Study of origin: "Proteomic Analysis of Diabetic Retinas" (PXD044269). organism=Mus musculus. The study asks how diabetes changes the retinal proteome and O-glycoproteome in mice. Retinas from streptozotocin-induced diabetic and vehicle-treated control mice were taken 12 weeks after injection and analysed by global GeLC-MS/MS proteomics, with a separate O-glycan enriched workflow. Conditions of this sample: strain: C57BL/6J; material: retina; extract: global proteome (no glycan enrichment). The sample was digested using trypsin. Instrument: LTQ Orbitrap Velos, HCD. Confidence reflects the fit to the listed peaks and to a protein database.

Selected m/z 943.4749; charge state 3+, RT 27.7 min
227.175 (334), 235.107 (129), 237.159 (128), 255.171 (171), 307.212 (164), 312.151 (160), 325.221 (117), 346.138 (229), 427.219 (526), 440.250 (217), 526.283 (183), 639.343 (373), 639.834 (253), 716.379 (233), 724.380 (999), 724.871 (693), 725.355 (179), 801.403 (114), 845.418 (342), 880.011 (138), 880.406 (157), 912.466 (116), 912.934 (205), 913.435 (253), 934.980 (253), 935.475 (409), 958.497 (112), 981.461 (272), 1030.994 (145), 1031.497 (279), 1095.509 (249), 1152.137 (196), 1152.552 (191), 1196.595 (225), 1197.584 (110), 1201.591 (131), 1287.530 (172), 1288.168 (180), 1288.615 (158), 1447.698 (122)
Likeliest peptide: (ac)-VLGDVIEVHGKHEERQDEHGFISR
Est. probability: 0.40
Observed mass: 2827.403 Da
Ion assignments:
227.175: a(2)
237.159: b(2)-H2O
255.171: b(2)
427.219: b(4)
526.283: b(5)
716.379: y(6)
845.418: y(7)
912.934: y(15)++
913.435: y(15)++ iso1
934.980: b(16)++
935.475: b(16)++ iso1
981.461: y(16)++
1030.994: y(17)++
1031.497: y(17)++ iso1
1095.509: y(18)++
1201.591: y(20)++